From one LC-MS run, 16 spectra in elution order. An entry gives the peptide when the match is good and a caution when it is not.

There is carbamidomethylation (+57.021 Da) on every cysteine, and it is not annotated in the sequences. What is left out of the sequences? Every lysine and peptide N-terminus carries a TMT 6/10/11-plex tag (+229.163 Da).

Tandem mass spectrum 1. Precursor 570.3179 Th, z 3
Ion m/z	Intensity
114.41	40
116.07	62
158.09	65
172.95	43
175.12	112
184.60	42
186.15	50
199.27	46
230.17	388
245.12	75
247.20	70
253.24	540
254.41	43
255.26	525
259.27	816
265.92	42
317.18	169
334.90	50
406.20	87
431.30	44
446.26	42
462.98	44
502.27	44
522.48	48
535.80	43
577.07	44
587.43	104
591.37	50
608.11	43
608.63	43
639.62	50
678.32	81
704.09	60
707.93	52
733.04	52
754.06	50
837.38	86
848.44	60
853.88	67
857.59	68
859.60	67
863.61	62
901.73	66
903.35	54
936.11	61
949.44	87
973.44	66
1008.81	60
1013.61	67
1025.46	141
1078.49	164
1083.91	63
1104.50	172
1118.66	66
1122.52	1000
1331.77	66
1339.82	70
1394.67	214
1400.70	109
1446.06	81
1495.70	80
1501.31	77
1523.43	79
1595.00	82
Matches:
- KPSTGTSWGSSR (prob. 0.85)
Molecular formula: C68[13C]8H123N19[15N]2O23
Observed mass: 1707.932 Da
Ion assignments:
- y(1) +R, 175.12
- y(4) +GSS, 406.20
- y(8), 837.38
- y(10) +ST, 1025.46
- y(11) +P, 1122.52
- b(1) +K, 587.43
- y(1)-NH3, 158.09
- y(2)-NH3, 245.12
- y(11)-H2O, 1104.50
- b(6)-NH3, 1013.61
- tag ion, 230.17

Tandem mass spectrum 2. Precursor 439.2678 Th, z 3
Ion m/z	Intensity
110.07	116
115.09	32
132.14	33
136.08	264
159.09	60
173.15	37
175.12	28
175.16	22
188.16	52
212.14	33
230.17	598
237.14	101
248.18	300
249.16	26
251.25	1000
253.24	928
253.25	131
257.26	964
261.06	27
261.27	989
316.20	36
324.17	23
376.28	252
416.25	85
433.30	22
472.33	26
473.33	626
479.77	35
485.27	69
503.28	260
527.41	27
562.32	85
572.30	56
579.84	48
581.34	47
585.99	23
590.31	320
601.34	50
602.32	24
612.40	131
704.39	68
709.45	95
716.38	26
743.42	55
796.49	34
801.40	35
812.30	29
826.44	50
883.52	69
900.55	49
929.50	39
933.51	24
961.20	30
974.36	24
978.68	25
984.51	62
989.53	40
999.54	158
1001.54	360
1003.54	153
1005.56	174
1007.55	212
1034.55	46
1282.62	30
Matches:
- WSSPRPK (prob. 0.80)
Observed mass: 1314.782 Da
Ion assignments:
- y(1) +K, 376.28
- y(2) +P, 473.33
- y(6), 900.55
- b(1) +W, 416.25
- b(2) +S, 503.28
- b(3) +S, 590.31
- y(3)-NH3, 612.40
- y(4)-NH3, 709.45
- y(5)-NH3, 796.49
- y(6)-NH3, 883.52
- b(2)-H2O, 485.27
- b(3)-H2O, 572.30
- b(5)-NH3, 826.44
- a(3), 562.32
- imm. W, 159.09
- tag ion, 230.17

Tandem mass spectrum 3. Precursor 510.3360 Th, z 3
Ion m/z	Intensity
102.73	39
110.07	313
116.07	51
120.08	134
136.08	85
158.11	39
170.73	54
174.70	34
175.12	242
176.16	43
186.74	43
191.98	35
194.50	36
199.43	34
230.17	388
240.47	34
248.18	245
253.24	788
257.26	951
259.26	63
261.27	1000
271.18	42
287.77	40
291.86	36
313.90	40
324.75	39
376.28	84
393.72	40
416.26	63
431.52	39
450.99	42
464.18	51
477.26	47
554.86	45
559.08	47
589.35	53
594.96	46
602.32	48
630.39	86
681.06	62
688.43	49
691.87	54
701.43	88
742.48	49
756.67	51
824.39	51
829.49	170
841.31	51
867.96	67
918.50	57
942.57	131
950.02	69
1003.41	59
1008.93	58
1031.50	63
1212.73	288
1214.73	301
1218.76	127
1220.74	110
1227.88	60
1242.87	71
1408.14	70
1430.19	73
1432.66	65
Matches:
- KIQALTQLR (prob. 0.90)
Molecular formula: C63[13C]8H127N17[15N]2O17
Observed mass: 1527.986 Da
Ion assignments:
- y(1) +R, 175.12
- y(3) +QL, 416.26
- y(5) +LT, 630.39
- y(6) +A, 701.43
- y(7) +Q, 829.49
- y(8) +I, 942.57
- y(2)-NH3, 271.18
- tag ion, 230.17

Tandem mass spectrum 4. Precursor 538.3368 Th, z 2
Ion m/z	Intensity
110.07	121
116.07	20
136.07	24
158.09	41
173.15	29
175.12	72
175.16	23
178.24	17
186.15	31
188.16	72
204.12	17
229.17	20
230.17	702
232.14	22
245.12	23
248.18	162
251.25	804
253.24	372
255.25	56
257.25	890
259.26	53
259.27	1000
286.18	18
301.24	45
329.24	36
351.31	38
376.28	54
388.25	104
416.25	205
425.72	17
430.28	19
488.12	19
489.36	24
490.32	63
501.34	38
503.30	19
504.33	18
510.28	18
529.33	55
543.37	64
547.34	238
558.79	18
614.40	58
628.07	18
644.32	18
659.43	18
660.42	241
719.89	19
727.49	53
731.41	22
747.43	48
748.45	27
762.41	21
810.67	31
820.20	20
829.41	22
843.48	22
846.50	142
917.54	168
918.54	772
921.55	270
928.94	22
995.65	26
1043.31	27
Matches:
- VTLALSSR (prob. 0.85)
Molecular formula: C44[13C]4H87N12[15N]O14
Observed mass: 1074.659 Da
Ion assignments:
- y(1) +R, 175.12
- y(7), 747.43
- b(1) +V, 329.24
- b(2) +T, 430.28
- b(3) +L, 543.37
- b(4) +A, 614.40
- b(5) +L, 727.49
- y(1)-NH3, 158.09
- y(2)-NH3, 245.12
- a(1), 301.24
- parent-H2O++, 529.33
- tag ion, 230.17

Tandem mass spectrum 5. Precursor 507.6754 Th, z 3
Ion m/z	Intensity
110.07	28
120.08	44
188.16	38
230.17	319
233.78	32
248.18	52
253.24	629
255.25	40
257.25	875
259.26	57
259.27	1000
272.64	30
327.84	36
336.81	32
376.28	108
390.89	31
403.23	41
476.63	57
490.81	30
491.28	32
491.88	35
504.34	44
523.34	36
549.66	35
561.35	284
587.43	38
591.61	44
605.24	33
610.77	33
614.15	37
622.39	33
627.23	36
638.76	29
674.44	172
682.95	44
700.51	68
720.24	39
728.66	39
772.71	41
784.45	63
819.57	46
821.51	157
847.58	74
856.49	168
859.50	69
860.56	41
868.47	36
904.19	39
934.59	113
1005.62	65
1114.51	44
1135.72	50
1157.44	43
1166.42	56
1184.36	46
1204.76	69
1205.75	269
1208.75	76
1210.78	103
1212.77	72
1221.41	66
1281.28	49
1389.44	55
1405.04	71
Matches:
- KLFLGQK (prob. 0.95)
Molecular formula: C64[13C]12H128N13[15N]3O15
Observed mass: 1520.004 Da
Ion assignments:
- y(1) +K, 376.28
- y(2) +Q, 504.34
- y(3) +G, 561.35
- y(4) +L, 674.44
- y(5) +F, 821.51
- y(6) +L, 934.59
- b(1) +K, 587.43
- b(2) +L, 700.51
- b(3) +F, 847.58
- imm. F, 120.08
- tag ion, 230.17

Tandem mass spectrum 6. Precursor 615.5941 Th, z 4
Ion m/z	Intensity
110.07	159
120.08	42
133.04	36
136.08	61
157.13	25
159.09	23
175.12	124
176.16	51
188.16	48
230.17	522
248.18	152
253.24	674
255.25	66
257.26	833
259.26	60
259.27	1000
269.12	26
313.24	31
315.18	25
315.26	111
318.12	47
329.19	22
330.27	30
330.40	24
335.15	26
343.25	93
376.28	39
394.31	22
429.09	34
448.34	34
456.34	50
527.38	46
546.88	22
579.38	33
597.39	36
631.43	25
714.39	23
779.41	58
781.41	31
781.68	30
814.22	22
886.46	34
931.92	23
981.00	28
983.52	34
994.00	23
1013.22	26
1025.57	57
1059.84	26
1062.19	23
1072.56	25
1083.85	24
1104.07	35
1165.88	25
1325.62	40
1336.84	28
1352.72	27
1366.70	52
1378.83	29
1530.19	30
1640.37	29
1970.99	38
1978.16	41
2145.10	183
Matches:
- ILASKYNCDKMICR (prob. 0.90)
Molecular formula: C98[13C]12H186N25[15N]3O28S3
Observed mass: 2458.347 Da
Ion assignments:
- y(1) +R, 175.12
- y(2) +C, 335.15
- b(1) +I, 343.25
- b(2) +L, 456.34
- b(3) +A, 527.38
- y(2)-NH3, 318.12
- y(12)-NH3++, 994.00
- a(1), 315.26
- imm. C(cam), 133.04
- imm. Y, 136.08
- tag ion, 230.17

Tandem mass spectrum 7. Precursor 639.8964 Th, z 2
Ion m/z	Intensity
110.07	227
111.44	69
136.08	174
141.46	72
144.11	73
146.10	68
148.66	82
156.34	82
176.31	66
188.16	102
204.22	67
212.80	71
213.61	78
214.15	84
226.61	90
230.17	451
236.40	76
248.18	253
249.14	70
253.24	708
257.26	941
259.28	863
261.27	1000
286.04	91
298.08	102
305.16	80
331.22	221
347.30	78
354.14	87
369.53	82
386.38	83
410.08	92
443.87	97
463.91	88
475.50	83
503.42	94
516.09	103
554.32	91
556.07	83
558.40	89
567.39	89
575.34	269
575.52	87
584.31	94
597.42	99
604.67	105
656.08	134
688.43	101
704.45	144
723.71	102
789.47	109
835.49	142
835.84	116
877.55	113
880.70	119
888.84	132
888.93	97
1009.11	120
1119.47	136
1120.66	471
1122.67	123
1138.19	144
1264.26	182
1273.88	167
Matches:
- TIMLTNK (prob. 0.70)
Observed mass: 1277.778 Da
Ion assignments:
- y(4), 704.45
- y(5) +M, 835.49
- b(1) +T, 331.22
- b(3) +IM, 575.34
- b(4) +L, 688.43
- b(5) +T, 789.47
- tag ion, 230.17

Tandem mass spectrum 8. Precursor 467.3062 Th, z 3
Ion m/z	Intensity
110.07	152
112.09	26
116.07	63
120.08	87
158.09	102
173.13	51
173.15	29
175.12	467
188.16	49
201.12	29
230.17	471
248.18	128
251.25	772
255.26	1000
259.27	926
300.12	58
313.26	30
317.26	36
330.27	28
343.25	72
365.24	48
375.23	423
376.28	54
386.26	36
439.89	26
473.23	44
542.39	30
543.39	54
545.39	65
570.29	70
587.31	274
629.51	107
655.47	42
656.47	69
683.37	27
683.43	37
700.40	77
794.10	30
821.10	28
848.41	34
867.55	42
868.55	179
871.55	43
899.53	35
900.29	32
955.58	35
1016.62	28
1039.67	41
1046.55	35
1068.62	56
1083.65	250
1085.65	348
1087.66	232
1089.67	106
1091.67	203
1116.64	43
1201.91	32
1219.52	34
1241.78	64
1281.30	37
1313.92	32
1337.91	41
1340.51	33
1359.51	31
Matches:
- LKLPDSLR (prob. 0.90)
Molecular formula: C58[13C]8H116N14[15N]2O16
Observed mass: 1398.897 Da
Ion assignments:
- y(1) +R, 175.12
- y(3) +SL, 375.23
- y(5) +PD, 587.31
- y(6) +L, 700.40
- b(1) +L, 343.25
- y(1)-NH3, 158.09
- y(4)-NH3, 473.23
- y(5)-NH3, 570.29
- y(6)-NH3, 683.37
- imm. R-NH3, 112.09
- tag ion, 230.17

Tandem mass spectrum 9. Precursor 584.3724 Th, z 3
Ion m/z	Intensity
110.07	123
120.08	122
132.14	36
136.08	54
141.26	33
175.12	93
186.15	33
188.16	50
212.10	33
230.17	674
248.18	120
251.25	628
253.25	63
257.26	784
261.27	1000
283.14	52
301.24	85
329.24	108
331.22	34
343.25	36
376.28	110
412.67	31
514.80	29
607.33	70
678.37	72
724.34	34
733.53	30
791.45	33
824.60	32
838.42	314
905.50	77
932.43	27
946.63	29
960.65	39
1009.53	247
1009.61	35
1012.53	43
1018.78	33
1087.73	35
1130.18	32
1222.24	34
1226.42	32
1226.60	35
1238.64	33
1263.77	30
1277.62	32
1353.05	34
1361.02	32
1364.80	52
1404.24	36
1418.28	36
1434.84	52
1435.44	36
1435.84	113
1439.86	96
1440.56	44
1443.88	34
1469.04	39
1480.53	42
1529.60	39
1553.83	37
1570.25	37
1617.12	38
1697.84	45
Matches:
- TFEALNLKK (prob. 0.90)
Molecular formula: C73[13C]12H142N15[15N]3O20
Observed mass: 1750.095 Da
Ion assignments:
- y(1) +K, 376.28
- y(2) +K, 733.53
- y(4) +NL, 960.65
- b(1) +T, 331.22
- b(3) +FE, 607.33
- b(4) +A, 678.37
- b(5) +L, 791.45
- b(6) +N, 905.50
- imm. F, 120.08
- tag ion, 230.17

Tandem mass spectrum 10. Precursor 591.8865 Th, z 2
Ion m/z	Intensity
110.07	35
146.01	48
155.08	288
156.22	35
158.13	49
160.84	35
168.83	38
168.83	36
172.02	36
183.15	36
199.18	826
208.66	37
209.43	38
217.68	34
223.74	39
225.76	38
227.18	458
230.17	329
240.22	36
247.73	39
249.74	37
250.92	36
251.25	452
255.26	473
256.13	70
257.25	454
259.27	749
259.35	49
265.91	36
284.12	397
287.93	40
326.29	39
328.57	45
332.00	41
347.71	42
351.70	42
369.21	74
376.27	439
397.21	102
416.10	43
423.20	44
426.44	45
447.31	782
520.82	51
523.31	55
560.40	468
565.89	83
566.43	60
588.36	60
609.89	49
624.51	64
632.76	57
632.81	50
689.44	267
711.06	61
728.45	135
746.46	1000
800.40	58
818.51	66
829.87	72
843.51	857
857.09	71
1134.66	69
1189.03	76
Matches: none found
Observed mass: 1181.758 Da

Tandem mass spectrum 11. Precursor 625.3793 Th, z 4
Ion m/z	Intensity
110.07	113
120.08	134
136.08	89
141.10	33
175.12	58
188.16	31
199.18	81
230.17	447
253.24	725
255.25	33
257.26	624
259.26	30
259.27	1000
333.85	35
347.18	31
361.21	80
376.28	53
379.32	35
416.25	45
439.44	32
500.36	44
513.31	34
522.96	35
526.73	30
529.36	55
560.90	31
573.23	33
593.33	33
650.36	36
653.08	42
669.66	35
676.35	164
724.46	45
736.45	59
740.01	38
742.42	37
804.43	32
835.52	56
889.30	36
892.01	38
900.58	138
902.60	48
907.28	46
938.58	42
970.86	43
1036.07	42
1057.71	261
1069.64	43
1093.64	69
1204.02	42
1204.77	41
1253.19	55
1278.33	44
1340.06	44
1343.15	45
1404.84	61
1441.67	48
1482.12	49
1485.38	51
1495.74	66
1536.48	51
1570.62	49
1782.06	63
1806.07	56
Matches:
- MSLDFNKFPNIKK (prob. 0.70)
Observed mass: 2497.488 Da
Ion assignments:
- y(1) +K, 376.28
- y(5), 1057.71
- y(5)++, 529.36
- y(6) +F, 1204.77
- y(12)++, 1069.64
- b(1) +M, 361.21
- b(4) +SLD, 676.35
- imm. F, 120.08
- tag ion, 230.17

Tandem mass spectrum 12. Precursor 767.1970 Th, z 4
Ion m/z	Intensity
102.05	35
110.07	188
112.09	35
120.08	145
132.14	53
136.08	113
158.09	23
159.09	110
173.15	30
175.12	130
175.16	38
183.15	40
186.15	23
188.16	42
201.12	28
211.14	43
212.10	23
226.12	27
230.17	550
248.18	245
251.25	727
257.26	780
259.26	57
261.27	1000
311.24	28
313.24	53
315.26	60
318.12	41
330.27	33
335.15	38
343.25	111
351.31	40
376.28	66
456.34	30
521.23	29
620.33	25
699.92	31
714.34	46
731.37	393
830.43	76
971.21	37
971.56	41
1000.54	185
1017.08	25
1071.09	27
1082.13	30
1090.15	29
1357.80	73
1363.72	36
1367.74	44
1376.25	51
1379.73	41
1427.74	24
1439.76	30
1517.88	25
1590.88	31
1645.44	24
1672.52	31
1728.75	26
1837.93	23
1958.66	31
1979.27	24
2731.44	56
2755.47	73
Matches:
- ILKEEGVNGFYKGLVPLWCR (prob. 0.99)
Molecular formula: C135[13C]12H232N31[15N]3O34S
Observed mass: 3064.759 Da
Ion assignments:
- y(1) +R, 175.12
- y(2) +C, 335.15
- y(3) +W, 521.23
- y(5) +PL, 731.37
- y(6) +V, 830.43
- y(8) +GL, 1000.54
- y(9) +K, 1357.80
- b(1) +I, 343.25
- b(2) +L, 456.34
- b(9)++, 699.92
- y(1)-NH3, 158.09
- y(2)-NH3, 318.12
- y(5)-NH3, 714.34
- a(1), 315.26
- imm. E, 102.05
- imm. R-NH3, 112.09
- imm. F, 120.08
- imm. Y, 136.08
- imm. W, 159.09
- tag ion, 230.17

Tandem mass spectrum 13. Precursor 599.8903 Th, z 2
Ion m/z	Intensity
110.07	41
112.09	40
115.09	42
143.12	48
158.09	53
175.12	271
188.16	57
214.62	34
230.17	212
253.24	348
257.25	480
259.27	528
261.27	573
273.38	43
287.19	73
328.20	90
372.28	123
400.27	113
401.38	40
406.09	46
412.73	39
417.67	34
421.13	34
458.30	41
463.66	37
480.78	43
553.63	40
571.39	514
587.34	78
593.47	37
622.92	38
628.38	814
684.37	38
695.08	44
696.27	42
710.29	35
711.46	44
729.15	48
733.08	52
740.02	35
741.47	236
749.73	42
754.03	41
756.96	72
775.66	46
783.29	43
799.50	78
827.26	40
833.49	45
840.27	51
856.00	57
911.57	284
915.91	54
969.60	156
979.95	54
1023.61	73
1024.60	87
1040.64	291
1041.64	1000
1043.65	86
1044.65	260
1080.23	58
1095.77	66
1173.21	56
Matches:
- GILDLLGIR (prob. 0.85)
Molecular formula: C52[13C]4H100N13[15N]O14
Observed mass: 1197.766 Da
Ion assignments:
- y(1) +R, 175.12
- y(4) +LGI, 458.30
- y(5) +L, 571.39
- y(7) +LD, 799.50
- b(1) +G, 287.19
- b(2) +I, 400.27
- b(4) +LD, 628.38
- b(5) +L, 741.47
- b(7) +LG, 911.57
- y(1)-NH3, 158.09
- y(3)-NH3, 328.20
- a(2), 372.28
- imm. R-NH3, 112.09
- tag ion, 230.17

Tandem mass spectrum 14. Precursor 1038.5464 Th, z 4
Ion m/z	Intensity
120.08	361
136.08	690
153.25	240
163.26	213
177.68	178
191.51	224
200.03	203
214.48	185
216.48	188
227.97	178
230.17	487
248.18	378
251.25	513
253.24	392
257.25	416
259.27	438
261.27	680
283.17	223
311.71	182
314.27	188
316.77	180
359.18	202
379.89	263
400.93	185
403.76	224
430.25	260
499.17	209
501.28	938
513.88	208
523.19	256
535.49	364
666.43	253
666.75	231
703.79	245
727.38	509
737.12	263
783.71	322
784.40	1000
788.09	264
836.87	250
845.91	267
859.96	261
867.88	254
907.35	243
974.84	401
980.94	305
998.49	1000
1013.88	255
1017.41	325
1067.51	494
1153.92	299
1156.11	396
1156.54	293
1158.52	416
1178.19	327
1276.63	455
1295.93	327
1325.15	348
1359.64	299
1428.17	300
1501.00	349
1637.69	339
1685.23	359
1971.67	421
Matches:
- EAAPEGVDCYFDNVGGEFTLSVLKNMKLFGR (prob. 0.60)
Observed mass: 4150.156 Da
Ion assignments:
- y(17)++, 1178.19
- b(2) +EA, 430.25
- b(3) +A, 501.28
- b(5) +PE, 727.38
- b(6) +G, 784.40
- b(8) +VD, 998.49
- b(9) +C, 1158.52
- imm. F, 120.08
- imm. Y, 136.08
- tag ion, 230.17

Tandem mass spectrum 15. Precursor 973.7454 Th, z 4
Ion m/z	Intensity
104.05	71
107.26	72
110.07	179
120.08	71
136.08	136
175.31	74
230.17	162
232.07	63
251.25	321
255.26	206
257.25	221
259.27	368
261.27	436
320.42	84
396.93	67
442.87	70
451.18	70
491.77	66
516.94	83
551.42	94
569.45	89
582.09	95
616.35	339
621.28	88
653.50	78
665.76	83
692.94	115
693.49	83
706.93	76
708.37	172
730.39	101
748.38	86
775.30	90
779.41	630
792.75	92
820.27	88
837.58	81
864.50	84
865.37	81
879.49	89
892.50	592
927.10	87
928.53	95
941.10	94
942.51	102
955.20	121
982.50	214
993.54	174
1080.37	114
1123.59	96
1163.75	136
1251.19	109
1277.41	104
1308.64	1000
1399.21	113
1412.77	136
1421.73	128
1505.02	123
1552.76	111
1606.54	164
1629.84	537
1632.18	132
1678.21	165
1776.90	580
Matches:
- GLSEYITEADLMQAVQHFGTVNYIMMMGKR (prob. 0.90)
Molecular formula: C166[13C]8H277N41[15N]2O49S4
Observed mass: 3890.952 Da
Ion assignments:
- y(6), 982.50
- y(6)++, 491.77
- y(12), 1629.84
- y(13) +F, 1776.90
- b(4), 616.35
- b(5) +Y, 779.41
- b(6) +I, 892.50
- b(7) +T, 993.54
- b(10) +EAD, 1308.64
- b(11) +L, 1421.73
- b(12) +M, 1552.76
- a(6), 864.50
- imm. M, 104.05
- imm. H, 110.07
- imm. F, 120.08
- imm. Y, 136.08
- tag ion, 230.17

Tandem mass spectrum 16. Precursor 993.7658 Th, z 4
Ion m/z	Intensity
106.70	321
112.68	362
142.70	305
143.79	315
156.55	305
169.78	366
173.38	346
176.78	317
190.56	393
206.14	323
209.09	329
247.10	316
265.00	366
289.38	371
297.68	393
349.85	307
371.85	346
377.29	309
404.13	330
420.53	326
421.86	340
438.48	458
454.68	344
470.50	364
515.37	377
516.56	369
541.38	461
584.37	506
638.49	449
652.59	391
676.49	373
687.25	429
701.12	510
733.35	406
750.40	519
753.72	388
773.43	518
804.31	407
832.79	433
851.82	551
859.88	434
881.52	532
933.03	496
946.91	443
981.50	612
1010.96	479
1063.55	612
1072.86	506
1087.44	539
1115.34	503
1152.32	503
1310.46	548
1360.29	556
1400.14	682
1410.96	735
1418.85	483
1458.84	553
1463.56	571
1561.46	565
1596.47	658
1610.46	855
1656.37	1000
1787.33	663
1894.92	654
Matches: none found
Observed mass: 3971.034 Da

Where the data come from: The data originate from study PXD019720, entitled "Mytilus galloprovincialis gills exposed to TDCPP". Source organism: Mytilus galloprovincialis. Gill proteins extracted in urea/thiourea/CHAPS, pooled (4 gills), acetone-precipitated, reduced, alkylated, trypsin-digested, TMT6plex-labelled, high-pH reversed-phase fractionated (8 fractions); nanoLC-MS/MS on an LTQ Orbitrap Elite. Conditions of this sample: run type: fraction series; material: gills; mixed conditions: control, solvent control (acetone) and TDCPP 10 µg/L at 7 and 28 days; extract: high pH reversed-phase peptide fraction; fraction: fraction 8. Proteins were subjected to digestion with trypsin. The measurements were made on LTQ Orbitrap Elite.